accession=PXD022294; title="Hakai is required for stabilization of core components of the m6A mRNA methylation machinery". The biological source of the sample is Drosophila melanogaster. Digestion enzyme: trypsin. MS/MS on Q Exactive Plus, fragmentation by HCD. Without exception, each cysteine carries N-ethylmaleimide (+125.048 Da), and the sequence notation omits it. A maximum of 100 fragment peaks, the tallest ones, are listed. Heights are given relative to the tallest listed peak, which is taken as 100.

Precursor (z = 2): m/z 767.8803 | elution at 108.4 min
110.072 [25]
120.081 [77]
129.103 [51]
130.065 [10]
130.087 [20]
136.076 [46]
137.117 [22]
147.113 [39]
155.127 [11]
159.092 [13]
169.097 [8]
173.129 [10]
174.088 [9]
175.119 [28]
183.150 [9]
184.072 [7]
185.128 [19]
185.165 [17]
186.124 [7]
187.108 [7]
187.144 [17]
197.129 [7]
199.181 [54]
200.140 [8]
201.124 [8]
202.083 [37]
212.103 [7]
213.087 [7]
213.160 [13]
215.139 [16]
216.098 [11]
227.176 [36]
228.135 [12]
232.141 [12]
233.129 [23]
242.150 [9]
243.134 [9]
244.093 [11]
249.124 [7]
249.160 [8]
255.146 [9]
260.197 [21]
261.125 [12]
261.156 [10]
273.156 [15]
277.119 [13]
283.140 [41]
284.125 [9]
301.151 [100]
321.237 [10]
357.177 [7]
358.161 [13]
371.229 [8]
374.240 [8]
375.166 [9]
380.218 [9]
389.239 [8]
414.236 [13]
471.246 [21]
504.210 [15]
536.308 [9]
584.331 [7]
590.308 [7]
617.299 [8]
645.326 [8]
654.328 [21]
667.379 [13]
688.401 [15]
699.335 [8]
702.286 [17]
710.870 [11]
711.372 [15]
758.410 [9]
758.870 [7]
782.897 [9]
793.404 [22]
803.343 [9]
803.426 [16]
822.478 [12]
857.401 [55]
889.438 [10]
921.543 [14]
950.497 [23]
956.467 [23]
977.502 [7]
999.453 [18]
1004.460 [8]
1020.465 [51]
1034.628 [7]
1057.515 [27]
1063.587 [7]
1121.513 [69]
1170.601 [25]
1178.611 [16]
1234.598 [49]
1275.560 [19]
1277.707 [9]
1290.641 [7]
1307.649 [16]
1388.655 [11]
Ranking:
1. NSVLTYGTMM(+15.99)FVR (possible)
2. NSVLTYGTM(+15.99)MFVR (possible)
From protein: Acyl-coenzyme A oxidase 1 (Acox1, Q7KML2); Precursor neutral mass: 1533.746 Da
Ion assignments (best match): immonium F (120.081) | immonium Y (136.076) | a2 (174.088) | y1 (175.119) | b2-H2O (184.072) | b2 (202.083) | a3 (273.156) | b3-H2O (283.140) | b3-NH3 (284.125) | b3 (301.151) | b4 (414.236) | y5 (699.335) | parent-H2O^2+ (758.870) | y7-CH4SO (793.404) | y7 (857.401) | y8-CH4SO (956.467) | y8 (1020.465) | y9-CH4SO (1057.515) | y9 (1121.513) | y10-CH4SO (1170.601) | y10 (1234.598)